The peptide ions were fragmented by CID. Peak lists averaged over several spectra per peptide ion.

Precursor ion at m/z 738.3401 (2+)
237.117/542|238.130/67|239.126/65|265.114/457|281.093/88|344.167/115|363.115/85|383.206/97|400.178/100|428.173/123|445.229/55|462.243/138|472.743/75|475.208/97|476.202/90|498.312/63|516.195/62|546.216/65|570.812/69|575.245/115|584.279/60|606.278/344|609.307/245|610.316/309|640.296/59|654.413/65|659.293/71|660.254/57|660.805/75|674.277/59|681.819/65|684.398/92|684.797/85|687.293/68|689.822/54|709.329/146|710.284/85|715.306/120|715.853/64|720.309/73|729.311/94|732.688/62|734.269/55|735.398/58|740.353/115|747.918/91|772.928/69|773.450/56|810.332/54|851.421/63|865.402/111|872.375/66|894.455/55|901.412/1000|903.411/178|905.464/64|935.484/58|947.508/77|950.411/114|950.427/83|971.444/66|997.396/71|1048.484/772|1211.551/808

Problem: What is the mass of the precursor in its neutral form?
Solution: In daltons, 1474.666, from (m/z − 1.00728) × 2.

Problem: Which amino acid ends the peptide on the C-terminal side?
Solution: K, that is, lysine.

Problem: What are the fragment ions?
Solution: {"a(2)": 237.117, "b(2)": 265.114, "a(3)": 400.178, "b(3)": 428.173, "y(4)-NH3": 445.229, "y(4)": 462.243, "b(4)": 575.245, "y(9)++": 606.278, "y(5)": 609.307, "b(5)-H2O": 720.309, "parent-H2O++": 729.311, "y(7)": 901.412, "y(8)": 1048.484, "y(9)": 1211.551}

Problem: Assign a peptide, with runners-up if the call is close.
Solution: TYYFYEFSLDK
Confidence: high
Also possible: n/a

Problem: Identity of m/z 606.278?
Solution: m/z 606.278 represents y(9)++, namely the last 9 residues (YFYEFSLDK), charge 2+.

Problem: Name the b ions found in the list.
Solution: b2, b3 and b4.